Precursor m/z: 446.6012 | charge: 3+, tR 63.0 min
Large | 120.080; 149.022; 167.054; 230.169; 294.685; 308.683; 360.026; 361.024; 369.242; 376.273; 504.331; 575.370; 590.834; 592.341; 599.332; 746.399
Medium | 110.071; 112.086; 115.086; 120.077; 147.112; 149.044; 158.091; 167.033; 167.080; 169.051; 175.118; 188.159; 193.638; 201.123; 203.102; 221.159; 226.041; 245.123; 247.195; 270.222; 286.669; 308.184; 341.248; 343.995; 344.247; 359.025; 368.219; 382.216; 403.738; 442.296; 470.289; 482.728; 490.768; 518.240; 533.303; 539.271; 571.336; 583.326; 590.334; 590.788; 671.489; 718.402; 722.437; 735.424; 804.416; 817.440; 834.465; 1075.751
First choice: [TMT6plex]-RTEFAGAK[TMT6plex]
Estimated confidence: 98%
Alternative assignments: -
Formula: C54[13C]8H102N14[15N]2O16
Calculated monoisotopic mass: 1336.7869 Da
Mass error: -3.8 ppm
Bonds covered: 5 of 7
Observed mass: 1336.782 Da
Residues whose order the peaks leave open: T2-E3, G6-A7
Identified fragments: 112.086 = immonium R-NH3, 120.080 = immonium F, 193.638 = b1^2, 230.169 = tag ion, 308.683 = b3^2, 376.273 = y1, 382.216 = b4^2, 470.289 = b2-NH3, 504.331 = y3, 575.370 = y4, 599.332 = b3-NH3, 722.437 = y5, 746.399 = b4-NH3, 817.440 = b5-NH3, 834.465 = b5

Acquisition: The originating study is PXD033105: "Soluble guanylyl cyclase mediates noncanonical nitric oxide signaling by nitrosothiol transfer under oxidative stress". The study covers Mus musculus and Rattus norvegicus. Digestion was done with trypsin. Note that the instrument was Q Exactive HF.